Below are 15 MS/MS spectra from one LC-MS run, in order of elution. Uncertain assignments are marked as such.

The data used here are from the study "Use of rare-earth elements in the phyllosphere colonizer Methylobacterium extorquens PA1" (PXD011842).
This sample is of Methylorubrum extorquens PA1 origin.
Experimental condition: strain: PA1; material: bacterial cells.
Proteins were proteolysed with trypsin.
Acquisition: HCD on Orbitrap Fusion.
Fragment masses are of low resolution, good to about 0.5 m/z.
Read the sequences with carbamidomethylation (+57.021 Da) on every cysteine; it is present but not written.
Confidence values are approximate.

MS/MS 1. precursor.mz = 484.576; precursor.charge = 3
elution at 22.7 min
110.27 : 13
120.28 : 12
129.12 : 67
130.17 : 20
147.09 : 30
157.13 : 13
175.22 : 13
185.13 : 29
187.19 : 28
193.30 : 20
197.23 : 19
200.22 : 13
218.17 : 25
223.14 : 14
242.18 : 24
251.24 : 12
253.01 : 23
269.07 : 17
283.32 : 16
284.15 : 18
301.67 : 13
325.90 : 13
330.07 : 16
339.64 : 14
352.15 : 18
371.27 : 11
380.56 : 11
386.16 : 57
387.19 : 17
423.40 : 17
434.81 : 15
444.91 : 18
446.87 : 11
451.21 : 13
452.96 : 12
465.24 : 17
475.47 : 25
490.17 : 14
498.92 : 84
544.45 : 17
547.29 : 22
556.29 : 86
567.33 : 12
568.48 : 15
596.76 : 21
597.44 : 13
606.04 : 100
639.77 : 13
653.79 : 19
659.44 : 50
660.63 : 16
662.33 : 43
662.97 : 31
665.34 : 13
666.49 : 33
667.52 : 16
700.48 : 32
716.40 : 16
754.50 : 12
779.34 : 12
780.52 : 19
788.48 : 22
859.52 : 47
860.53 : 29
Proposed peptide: GALVDHAEN(deam)GTPAAK 99%
Explained intensity: 48% | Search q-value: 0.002
Matched peaks: b2 at 129.12; y1 at 147.09; y2-H2O at 200.22; y2 at 218.17; b3 at 242.18; y4 at 386.16; y4 M+1 at 387.19; y10 2+ at 498.92; y6 at 544.45; y11 2+ at 556.29; y12 2+ at 606.04; y7 at 659.44; y7 M+1 at 660.63; y13 2+ at 662.33; y8 at 788.48; y9 at 859.52; y9 M+1 at 860.53

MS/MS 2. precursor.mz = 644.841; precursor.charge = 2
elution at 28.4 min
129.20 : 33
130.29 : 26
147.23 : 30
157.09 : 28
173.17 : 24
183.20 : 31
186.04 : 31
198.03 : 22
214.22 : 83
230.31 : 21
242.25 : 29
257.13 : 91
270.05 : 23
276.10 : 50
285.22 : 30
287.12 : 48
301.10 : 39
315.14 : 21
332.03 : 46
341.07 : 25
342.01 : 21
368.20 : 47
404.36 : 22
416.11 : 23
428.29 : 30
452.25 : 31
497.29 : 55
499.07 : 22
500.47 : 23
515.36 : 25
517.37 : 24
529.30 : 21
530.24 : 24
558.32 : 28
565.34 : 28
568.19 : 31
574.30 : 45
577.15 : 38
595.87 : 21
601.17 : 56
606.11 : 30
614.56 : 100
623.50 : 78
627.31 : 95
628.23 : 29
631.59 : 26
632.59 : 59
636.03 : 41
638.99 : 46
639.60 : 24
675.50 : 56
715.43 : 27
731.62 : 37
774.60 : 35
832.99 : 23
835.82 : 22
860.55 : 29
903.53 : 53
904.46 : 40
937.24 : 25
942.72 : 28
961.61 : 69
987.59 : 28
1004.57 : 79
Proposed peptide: VGGATEVEVK(carb)EK 75% / something unlisted 25%
Matched peaks: a2 at 129.20; y1 at 147.23; b2 at 157.09; b3 at 214.22; y2 at 276.10; b4 at 285.22; b5-H2O at 368.20; y7 2+ at 452.25; b6-H2O at 497.29; b6 at 515.36; y4-NH3 or y9-H2O 2+ at 529.30; precursor-H2O 2+ at 636.03; y5 at 675.50; a8 at 715.43; y6 at 774.60; y7 at 903.53; y8-NH3 at 987.59; y8 at 1004.57

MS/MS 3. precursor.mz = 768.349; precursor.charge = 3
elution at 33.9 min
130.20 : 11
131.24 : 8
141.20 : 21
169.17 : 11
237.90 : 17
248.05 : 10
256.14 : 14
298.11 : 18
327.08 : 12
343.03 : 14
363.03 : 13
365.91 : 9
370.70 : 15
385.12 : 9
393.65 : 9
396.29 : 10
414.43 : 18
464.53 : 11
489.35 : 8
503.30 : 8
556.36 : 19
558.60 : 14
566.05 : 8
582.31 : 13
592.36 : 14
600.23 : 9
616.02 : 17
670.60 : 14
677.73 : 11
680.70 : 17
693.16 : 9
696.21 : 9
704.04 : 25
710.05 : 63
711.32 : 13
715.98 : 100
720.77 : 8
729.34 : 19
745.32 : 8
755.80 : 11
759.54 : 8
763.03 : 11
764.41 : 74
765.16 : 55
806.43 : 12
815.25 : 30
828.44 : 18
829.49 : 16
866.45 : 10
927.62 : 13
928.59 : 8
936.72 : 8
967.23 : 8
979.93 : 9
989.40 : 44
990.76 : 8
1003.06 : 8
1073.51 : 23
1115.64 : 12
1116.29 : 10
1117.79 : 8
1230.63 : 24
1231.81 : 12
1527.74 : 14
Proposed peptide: GTPASCTTPAEN(deam)GMVVHTQTDK 95%
Explained intensity: 54% | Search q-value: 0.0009
Matched peaks: y1-NH3 at 130.20; b3 at 256.14; b4 at 327.08; b5-H2O at 396.29; y8 2+ at 464.53; y10 2+ at 558.60; y5 at 592.36; y11 2+ at 616.02; y20-H2O 3+ or y20-NH3 3+ at 710.05; y6-H2O at 711.32; y13 2+ at 715.98; y6 at 729.34; y14 2+ at 764.41; y15 2+ at 815.25; y7 at 828.44; y8 at 927.62; y8 M+1 at 928.59; y17-H2O 2+ at 936.72; y18-H2O 2+ at 979.93; y18 2+ at 989.40; b11 at 1073.51; y10 at 1115.64; y11 at 1230.63; y11 M+1 at 1231.81; y14 at 1527.74

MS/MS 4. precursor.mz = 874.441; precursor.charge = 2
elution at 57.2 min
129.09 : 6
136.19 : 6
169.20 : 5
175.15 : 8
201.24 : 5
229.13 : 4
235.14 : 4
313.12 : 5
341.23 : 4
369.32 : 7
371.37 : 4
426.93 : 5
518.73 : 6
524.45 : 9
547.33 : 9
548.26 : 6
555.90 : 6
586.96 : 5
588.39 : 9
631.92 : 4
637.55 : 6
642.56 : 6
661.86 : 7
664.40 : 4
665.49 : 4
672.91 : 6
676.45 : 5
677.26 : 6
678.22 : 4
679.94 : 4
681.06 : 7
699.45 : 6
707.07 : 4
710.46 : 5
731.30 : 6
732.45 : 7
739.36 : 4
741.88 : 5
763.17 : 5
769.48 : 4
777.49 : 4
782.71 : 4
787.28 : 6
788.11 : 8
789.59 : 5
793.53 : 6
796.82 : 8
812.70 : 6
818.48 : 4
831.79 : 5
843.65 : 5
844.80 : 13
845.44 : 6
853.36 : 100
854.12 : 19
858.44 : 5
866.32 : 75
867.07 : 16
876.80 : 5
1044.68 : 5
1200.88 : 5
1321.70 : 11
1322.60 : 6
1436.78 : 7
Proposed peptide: (carb)-IRNPNTGEFESVVSR 80% / something unlisted 20%
Matched peaks: a1 at 129.09; y1 at 175.15; b2 at 313.12; b4 at 524.45; y5 at 547.33; y10 2+ at 555.90; y6 at 676.45; b6 at 739.36; precursor-NH3 2+ at 866.32; y12 at 1321.70; y12 M+1 at 1322.60

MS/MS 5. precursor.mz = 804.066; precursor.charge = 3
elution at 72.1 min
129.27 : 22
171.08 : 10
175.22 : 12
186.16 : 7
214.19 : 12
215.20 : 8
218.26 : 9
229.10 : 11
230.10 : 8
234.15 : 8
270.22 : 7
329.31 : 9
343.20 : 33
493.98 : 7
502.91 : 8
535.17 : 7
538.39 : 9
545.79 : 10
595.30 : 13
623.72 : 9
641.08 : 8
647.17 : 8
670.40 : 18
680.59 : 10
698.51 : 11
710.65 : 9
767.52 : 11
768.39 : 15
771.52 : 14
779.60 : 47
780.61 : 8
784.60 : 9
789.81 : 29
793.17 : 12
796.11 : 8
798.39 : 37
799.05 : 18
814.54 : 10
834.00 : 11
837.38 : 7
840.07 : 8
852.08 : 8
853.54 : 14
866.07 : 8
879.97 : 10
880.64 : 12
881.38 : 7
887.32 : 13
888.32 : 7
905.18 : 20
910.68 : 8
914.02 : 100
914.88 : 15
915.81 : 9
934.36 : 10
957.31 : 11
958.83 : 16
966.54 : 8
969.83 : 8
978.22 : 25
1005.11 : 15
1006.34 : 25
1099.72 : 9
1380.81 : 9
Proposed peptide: (carb)-AVELKPGDPTINDHLGDAYWR 85% / something unlisted 15%
Explained intensity: 40% | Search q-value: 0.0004
Matched peaks: y1 at 175.22; a2 at 186.16; b2 at 214.19; b3 at 343.20; y4 at 595.30; y11 2+ at 680.59; y6 at 767.52; y13 2+ at 779.60; precursor-H2O 3+ at 798.39; y14 2+ at 837.38; b8 at 853.54; y7 at 880.64; y16-H2O 2+ at 905.18; y16 2+ at 914.02; y17 2+ at 978.22

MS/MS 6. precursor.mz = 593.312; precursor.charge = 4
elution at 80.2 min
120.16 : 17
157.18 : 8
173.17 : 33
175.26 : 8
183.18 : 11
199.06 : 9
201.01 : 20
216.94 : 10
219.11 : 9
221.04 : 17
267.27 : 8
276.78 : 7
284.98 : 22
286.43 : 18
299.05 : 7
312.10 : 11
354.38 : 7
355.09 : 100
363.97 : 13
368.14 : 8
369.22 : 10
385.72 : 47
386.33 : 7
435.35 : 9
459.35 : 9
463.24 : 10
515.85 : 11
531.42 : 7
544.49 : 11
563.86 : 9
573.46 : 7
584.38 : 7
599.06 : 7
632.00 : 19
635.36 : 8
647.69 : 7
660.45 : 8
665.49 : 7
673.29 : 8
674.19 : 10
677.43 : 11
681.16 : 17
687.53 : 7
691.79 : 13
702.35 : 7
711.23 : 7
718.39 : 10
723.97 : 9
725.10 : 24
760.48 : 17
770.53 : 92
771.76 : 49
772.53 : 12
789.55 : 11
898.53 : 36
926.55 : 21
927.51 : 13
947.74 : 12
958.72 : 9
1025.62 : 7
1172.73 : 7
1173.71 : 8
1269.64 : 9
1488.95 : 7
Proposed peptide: ISEFVFQHLN(deam)DIGVPTHFIR 90%
Explained intensity: 40% | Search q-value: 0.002
Matched peaks: immonium F at 120.16; y1-H2O at 157.18; a2 at 173.17; y1 at 175.26; b2-H2O at 183.18; b2 at 201.01; b3-H2O at 312.10; y10 3+ or y6 2+ at 385.72; y3 at 435.35; b4-H2O at 459.35; y15 3+ at 599.06; y11 2+ at 635.36; y5 at 673.29; y17 3+ at 681.16; y12 2+ at 691.79; y13 2+ at 760.48; y6 at 770.53; y8 at 926.55; y8 M+1 at 927.51; y16 2+ at 947.74; y11 at 1269.64

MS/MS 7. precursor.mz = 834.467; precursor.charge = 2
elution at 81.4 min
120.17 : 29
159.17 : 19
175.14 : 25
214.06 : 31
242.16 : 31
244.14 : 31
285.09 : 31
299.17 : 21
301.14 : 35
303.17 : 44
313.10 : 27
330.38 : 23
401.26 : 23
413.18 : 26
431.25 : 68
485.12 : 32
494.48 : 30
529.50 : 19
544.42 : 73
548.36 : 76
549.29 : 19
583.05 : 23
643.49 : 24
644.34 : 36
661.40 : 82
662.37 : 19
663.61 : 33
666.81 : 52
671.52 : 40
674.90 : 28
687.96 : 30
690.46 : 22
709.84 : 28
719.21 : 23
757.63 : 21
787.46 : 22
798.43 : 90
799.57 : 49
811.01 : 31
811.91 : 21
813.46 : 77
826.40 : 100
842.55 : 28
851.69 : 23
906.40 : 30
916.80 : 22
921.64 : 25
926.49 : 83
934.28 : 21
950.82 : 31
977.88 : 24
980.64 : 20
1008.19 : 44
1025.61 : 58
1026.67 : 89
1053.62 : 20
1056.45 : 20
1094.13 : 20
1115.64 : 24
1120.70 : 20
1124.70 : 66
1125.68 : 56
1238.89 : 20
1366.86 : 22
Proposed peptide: (carb)-STAQLVVQHLPYLR 85% / something unlisted 15%
Explained intensity: 43% | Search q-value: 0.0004
Matched peaks: y1 at 175.14; b2-H2O at 214.06; b3-H2O at 285.09; b3 at 303.17; b4-H2O at 413.18; b4 at 431.25; b5 at 544.42; y4 at 548.36; y4 M+1 at 549.29; b6 or y5-H2O at 643.49; y5 at 661.40; y5 M+1 at 662.37; y12 2+ at 719.21; y6 at 798.43; y6 M+1 at 799.57; a8 at 842.55; y7 at 926.49; y8 at 1025.61; b10 at 1120.70; y9 at 1124.70; y9 M+1 at 1125.68

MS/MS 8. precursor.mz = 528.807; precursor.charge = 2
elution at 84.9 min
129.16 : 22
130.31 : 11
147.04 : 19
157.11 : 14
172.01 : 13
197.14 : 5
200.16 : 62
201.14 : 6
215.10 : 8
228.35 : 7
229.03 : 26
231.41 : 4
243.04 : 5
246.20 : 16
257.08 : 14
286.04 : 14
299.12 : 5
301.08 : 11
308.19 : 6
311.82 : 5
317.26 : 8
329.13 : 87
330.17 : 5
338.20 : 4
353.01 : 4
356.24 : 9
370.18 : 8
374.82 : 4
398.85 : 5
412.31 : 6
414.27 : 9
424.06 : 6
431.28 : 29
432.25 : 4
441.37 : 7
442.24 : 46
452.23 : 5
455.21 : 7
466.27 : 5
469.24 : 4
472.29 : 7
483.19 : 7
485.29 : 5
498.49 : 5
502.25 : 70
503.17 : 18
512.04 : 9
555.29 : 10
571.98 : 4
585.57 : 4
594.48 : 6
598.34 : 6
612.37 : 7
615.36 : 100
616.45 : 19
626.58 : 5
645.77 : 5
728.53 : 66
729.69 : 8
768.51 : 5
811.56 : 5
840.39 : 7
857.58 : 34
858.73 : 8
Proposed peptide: (carb)-GVELLANAVK 90%
Explained intensity: 71% | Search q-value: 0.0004
Matched peaks: y1-H2O at 129.16; y1 at 147.04; a2 at 172.01; b2 at 200.16; y2 at 246.20; a3 at 301.08; y6 2+ at 308.19; y3 at 317.26; b3 at 329.13; a4 or y4-NH3 at 414.27; y4 at 431.28; y4 M+1 at 432.25; b4 at 442.24; y5-NH3 at 485.29; y5 at 502.25; y5 M+1 at 503.17; b5 at 555.29; y6 at 615.36; y6 M+1 at 616.45; y7 at 728.53; y7 M+1 at 729.69; b8 at 811.56; y8 at 857.58; y8 M+1 at 858.73

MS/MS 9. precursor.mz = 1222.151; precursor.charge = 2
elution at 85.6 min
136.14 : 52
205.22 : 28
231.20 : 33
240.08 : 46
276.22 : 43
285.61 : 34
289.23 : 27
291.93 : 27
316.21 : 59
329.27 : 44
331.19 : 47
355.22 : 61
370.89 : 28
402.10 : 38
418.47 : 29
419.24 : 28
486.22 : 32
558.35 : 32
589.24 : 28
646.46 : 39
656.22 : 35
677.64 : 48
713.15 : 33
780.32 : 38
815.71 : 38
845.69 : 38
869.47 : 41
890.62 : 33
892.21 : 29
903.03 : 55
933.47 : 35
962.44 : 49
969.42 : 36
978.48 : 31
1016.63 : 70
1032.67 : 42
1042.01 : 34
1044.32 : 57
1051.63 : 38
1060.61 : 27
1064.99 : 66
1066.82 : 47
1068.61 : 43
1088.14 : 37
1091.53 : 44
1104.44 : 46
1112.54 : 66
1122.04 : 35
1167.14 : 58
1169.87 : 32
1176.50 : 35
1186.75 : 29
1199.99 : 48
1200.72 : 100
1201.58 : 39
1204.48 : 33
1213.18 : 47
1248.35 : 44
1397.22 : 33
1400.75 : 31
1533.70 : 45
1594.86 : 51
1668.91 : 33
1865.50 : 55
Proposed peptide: TIRDMLEQTPAVAAGLETGLVEK isolated at M+1 40% / something unlisted 60%
Matched peaks: y2 at 276.22; b3 at 370.89; b4 at 486.22; a5 at 589.24; y6 at 646.46; b8-H2O at 969.42; y10 at 1016.63; a9 at 1060.61; y12 at 1186.75

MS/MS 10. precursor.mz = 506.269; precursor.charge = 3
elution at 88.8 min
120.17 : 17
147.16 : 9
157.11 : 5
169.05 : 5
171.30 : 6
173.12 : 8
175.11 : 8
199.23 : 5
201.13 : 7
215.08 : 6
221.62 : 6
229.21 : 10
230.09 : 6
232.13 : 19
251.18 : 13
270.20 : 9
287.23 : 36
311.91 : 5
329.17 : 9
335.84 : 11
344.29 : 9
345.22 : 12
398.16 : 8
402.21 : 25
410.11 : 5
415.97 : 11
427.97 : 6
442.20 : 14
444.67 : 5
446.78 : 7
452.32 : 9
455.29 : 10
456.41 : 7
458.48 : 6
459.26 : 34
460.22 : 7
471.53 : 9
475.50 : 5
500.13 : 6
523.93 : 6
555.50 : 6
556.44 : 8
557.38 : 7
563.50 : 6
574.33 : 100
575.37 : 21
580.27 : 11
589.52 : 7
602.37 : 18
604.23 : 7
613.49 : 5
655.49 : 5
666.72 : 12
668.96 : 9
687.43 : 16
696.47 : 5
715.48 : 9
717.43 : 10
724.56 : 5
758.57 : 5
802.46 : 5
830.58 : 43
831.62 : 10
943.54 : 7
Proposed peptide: LHFGFLDLN(deam)GGLGR 99%
Explained intensity: 56% | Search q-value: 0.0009
Matched peaks: immonium F at 120.17; y1-H2O at 157.11; y3 2+ at 173.12; y1 at 175.11; y2 at 232.13; b2 at 251.18; y7 2+ at 344.29; y3 at 345.22; b3 at 398.16; b7 2+ at 415.97; y5-NH3 at 442.20; b4 at 455.29; y9 2+ at 458.48; y5 at 459.26; y5 M+1 at 460.22; y6 at 574.33; y6 M+1 at 575.37; b5 at 602.37; y7 at 687.43; b6 at 715.48; y8 at 802.46; b7 at 830.58; b7 M+1 at 831.62; b8 at 943.54

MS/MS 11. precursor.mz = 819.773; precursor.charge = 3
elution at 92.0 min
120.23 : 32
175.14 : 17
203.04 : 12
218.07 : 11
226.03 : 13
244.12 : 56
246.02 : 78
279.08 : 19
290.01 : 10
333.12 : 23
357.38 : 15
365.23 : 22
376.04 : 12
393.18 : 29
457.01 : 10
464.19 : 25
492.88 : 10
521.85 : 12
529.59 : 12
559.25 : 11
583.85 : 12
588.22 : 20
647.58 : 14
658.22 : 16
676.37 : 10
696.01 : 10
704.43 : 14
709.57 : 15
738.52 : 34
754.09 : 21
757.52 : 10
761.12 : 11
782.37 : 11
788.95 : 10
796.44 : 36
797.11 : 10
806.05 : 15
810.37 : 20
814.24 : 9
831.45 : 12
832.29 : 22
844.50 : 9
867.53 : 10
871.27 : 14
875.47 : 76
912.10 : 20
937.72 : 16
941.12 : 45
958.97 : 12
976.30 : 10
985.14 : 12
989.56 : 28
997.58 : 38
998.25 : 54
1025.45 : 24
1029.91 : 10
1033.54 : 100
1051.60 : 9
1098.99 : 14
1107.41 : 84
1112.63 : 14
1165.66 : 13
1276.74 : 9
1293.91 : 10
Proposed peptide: (carb)-AMFANMSAALIKHEQIVTTLPK 85% / something unlisted 15%
Explained intensity: 47% | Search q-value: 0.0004
Matched peaks: immonium F at 120.23; a2 at 218.07; y2 at 244.12; b2 at 246.02; y3 at 357.38; a3 at 365.23; b3 at 393.18; b4 at 464.19; y5 at 559.25; y11 2+ at 647.58; y14 2+ or b7 at 796.44; y15 2+ at 831.45; y16 2+ at 875.47; y18 2+ at 997.58; y19 2+ at 1033.54; b20 2+ at 1107.41; y10 at 1165.66; y11-NH3 at 1276.74

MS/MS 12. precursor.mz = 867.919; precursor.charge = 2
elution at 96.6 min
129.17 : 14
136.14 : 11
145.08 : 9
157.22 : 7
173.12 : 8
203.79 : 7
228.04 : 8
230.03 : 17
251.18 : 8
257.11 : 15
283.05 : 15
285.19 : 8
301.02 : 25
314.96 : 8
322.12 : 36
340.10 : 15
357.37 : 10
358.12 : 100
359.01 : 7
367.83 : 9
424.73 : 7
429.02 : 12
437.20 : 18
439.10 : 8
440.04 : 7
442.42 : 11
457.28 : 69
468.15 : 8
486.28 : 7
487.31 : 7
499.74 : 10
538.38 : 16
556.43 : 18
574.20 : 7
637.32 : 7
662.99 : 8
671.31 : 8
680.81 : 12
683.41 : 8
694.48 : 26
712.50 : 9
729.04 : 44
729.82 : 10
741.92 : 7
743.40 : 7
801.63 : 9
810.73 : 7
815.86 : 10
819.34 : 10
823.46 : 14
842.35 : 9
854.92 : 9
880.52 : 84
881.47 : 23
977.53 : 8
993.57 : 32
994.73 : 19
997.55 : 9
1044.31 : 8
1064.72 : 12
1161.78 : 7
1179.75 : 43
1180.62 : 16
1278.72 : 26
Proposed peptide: (carb)-EGAGVVDALGEGVTDFR 90%
Explained intensity: 66% | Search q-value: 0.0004
Matched peaks: a1 at 145.08; y1-H2O at 157.22; b1 at 173.12; b2 at 230.03; b3-H2O at 283.05; b3 at 301.02; y2 at 322.12; b4-H2O at 340.10; b4 at 358.12; b4 M+1 at 359.01; y3 at 437.20; b5-H2O at 439.10; b5 at 457.28; y4 or b6-H2O at 538.38; b6 at 556.43; y5 at 637.32; b7 at 671.31; y6 at 694.48; y7 at 823.46; y8 at 880.52; y8 M+1 at 881.47; y9 at 993.57; y9 M+1 at 994.73; y10 at 1064.72; y11-H2O at 1161.78; y11 at 1179.75; y11 M+1 at 1180.62; y12 at 1278.72

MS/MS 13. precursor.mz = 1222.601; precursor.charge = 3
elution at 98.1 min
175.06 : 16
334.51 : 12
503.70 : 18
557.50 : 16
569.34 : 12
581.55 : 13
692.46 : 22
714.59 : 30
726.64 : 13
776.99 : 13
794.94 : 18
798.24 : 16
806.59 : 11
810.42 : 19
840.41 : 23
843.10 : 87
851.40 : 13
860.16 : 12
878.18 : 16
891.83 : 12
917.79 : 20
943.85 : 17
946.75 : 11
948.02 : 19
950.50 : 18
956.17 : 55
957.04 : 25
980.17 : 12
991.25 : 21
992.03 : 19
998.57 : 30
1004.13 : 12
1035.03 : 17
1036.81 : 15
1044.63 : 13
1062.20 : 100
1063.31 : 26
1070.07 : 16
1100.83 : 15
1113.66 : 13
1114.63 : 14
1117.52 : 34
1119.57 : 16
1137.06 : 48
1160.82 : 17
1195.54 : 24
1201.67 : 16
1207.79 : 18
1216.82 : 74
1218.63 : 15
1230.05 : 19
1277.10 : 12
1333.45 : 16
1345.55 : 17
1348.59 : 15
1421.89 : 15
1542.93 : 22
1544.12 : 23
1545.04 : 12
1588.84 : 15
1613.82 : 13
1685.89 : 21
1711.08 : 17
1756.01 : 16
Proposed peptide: VREIVNESADFATHDPEPDPSELWTDILLEAR isolated at M+1 90%
Explained intensity: 38% | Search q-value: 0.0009
Matched peaks: y1 at 175.06; b10 2+ at 557.50; y6 at 714.59; b7 at 840.41; b15 2+ at 843.10; y15 2+ at 878.18; b16 2+ at 891.83; b17 2+ at 956.17; y17 2+ at 991.25; b9 at 998.57; b19 2+ at 1062.20; b10 at 1113.66; y19 2+ at 1117.52; b22 2+ at 1218.63; y22 2+ at 1277.10; y13 at 1542.93; y13 M+1 at 1544.12

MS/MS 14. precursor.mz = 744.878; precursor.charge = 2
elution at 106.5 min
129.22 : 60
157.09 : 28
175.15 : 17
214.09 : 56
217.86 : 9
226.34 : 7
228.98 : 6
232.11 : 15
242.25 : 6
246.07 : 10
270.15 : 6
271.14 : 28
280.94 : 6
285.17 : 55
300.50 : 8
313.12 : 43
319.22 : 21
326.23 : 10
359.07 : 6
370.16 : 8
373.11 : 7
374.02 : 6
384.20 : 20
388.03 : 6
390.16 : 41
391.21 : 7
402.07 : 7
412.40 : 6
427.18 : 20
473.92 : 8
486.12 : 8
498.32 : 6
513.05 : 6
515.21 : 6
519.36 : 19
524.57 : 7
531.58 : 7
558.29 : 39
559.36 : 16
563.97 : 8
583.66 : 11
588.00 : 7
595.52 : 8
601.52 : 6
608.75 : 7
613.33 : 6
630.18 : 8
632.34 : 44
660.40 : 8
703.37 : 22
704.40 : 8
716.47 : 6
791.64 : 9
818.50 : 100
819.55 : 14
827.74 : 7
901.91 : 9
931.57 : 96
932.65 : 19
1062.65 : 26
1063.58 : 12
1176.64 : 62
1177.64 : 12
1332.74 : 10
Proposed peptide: (carb)-IGVNMIDALEASGR 90%
Explained intensity: 74% | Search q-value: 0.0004
Matched peaks: a1 at 129.22; b1 at 157.09; y1 at 175.15; b2 at 214.09; y2 at 232.11; a3 at 285.17; b3 at 313.12; y3 at 319.22; y4-NH3 at 373.11; y4 at 390.16; y4 M+1 at 391.21; b4 at 427.18; y5 at 519.36; b5 at 558.29; b5 M+1 at 559.36; y6 at 632.34; y7 at 703.37; y7 M+1 at 704.40; y8 at 818.50; y8 M+1 at 819.55; y9 at 931.57; y9 M+1 at 932.65; y10 at 1062.65; y10 M+1 at 1063.58; y11 at 1176.64; y11 M+1 at 1177.64; y13 at 1332.74

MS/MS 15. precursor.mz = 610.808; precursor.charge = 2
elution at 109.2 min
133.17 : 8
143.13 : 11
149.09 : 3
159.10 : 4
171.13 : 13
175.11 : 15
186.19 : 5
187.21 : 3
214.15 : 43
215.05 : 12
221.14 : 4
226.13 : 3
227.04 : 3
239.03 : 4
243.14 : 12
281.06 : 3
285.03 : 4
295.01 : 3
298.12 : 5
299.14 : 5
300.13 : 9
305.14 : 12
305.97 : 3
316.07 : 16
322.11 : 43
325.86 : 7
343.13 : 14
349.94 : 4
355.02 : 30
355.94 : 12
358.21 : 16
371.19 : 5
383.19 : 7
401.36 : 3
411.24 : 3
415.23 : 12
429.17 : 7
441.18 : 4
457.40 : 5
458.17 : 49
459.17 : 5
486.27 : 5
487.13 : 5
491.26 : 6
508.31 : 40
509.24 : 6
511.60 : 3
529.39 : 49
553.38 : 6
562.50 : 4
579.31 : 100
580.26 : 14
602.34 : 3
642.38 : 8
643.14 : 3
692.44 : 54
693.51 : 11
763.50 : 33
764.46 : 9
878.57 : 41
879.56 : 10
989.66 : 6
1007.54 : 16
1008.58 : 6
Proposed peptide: (carb)-GLEDAIAWFR 90%
Explained intensity: 68% | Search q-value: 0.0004
Matched peaks: immonium W at 159.10; y1 at 175.11; a2 at 186.19; b2 at 214.15; y2-NH3 at 305.14; y2 at 322.11; b3 at 343.13; b4 at 458.17; b4 M+1 at 459.17; y3-NH3 at 491.26; y3 at 508.31; y3 M+1 at 509.24; b5 at 529.39; y4 at 579.31; y4 M+1 at 580.26; b6 at 642.38; y5 at 692.44; y5 M+1 at 693.51; y6 at 763.50; y6 M+1 at 764.46; y7 at 878.57; y7 M+1 at 879.56; y8 at 1007.54; y8 M+1 at 1008.58